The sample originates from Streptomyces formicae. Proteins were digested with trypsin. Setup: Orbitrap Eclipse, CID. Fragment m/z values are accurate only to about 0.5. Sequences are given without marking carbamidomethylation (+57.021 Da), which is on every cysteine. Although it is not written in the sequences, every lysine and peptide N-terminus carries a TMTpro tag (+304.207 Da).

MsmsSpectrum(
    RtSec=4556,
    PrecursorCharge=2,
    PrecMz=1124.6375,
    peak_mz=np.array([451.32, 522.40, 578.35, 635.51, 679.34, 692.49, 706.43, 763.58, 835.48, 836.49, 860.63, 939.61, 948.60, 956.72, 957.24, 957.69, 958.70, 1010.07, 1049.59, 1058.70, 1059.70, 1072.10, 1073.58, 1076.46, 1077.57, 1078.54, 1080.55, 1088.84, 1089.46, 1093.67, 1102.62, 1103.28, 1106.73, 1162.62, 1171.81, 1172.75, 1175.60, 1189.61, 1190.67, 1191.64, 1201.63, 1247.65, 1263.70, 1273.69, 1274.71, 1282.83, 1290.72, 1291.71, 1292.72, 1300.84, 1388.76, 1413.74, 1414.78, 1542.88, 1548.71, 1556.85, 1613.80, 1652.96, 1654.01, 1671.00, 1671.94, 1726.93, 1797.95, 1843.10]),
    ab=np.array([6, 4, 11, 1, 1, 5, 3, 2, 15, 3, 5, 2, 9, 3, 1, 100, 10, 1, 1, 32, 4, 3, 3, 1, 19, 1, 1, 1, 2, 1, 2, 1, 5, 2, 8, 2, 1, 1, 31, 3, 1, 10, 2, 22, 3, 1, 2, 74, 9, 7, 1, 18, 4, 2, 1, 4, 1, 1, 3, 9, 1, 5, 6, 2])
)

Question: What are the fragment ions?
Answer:
m/z 451.32: y1
m/z 522.40: y2
m/z 635.51: y3
m/z 692.49: y4
m/z 763.58: y5
m/z 860.63: y6
m/z 957.69: y7
m/z 1058.70: y8
m/z 1171.81: y9
m/z 1300.84: y10
m/z 1413.74: y11
m/z 1542.88: y12
m/z 1671.00: y13
m/z 1843.10: y15
m/z 578.35: b3
m/z 706.43: b4
m/z 835.48: b5
m/z 948.60: b6
m/z 1077.57: b7
m/z 1190.67: b8
m/z 1291.71: b9
m/z 1388.76: b10
m/z 1556.85: b12
m/z 1726.93: b14
m/z 1797.95: b15
m/z 939.61: y7-H2O
m/z 1282.83: y10-H2O
m/z 1652.96: y13-H2O
m/z 1654.01: y13-NH3
m/z 1273.69: b9-H2O
m/z 1162.62: a8
m/z 1263.70: a9
m/z 836.49: b5 iso1
m/z 958.70: y7 iso1
m/z 1078.54: b7 iso1
m/z 1191.64: b8 iso1
m/z 1292.72: b9 iso1
m/z 1414.78: y11 iso1
m/z 1671.94: y13 iso1

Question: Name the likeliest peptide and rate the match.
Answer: TGDQELEITPPAGLAK
Confidence in the match: firm
Other contenders: none found

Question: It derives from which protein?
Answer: Aminopeptidase N (KY5_7107c, A0A291QL00), residues 104 to 119.

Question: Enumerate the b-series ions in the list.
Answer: b3, b4, b5, b6, b7, b8, b9, b10, b12, b14 and b15.

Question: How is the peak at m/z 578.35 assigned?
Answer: m/z 578.35 is labelled b3, which refers to the first 3 residues (TGD), charge 1+.

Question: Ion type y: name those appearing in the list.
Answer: y1, y2, y3, y4, y5, y6, y7, y8, y9, y10, y11, y12, y13 and y15.